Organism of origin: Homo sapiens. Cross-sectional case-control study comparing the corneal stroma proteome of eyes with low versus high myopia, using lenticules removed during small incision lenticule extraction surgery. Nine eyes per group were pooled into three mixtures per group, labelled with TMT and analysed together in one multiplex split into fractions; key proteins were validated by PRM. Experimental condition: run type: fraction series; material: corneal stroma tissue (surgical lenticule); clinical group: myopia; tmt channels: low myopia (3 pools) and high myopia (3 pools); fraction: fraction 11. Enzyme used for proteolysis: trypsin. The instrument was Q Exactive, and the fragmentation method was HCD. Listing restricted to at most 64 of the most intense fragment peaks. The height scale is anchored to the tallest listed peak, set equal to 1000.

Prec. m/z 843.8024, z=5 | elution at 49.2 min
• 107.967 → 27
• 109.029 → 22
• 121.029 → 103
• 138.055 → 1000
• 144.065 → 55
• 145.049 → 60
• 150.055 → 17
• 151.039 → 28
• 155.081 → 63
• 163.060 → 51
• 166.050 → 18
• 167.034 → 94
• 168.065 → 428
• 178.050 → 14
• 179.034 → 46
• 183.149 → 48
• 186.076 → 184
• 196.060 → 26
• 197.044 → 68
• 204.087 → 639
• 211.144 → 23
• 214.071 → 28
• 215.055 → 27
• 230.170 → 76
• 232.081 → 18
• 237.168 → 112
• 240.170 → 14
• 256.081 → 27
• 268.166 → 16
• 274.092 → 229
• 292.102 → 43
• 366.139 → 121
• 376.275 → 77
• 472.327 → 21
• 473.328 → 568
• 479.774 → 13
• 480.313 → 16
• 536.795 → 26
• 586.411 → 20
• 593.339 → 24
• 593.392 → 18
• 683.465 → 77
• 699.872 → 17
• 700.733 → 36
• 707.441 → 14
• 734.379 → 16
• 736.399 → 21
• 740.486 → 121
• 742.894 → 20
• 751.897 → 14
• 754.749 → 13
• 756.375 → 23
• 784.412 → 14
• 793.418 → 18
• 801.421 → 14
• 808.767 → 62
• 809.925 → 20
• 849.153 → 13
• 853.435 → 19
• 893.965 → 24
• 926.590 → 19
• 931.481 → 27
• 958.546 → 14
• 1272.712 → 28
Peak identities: -
Proposed peptides: none found